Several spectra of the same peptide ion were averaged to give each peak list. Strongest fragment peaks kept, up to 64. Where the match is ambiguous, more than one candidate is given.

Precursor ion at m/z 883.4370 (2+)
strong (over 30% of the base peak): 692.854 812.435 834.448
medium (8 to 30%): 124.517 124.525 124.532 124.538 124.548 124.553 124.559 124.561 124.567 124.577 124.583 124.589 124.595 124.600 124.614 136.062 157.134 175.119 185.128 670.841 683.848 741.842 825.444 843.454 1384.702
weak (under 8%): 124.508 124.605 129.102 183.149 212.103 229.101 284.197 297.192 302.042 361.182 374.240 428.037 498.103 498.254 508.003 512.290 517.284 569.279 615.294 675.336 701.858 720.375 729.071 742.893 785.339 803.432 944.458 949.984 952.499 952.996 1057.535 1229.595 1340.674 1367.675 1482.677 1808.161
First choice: ALVPMVIEQTS[Phospho]RGER [possible, 55%]; ALVPMVIEQT[Phospho]SRGER [possible, 40%]
The fragments leave the site open.
Protein match: ATP-dependent Clp protease proteolytic subunit (clpP, P0A6G7) | Position in protein: 15-29 | Organism: Escherichia coli
Annotated peaks, assuming the first:
- y1, 175.119
- y3, 361.182
- y4, 517.284
- y12, 1482.677
- y12++, 741.842
- b2, 185.128
- b3, 284.197
- b5, 512.290
- y8-H3PO4, 944.458
- y9-H3PO4, 1057.535
- y12-H3PO4, 1384.702
- y12-H3PO4++, 692.854
- a2, 157.134
- p-H3PO4++, 834.448

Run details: The sample analysed here came from Escherichia coli. The technique used to fragment the peptides was HCD.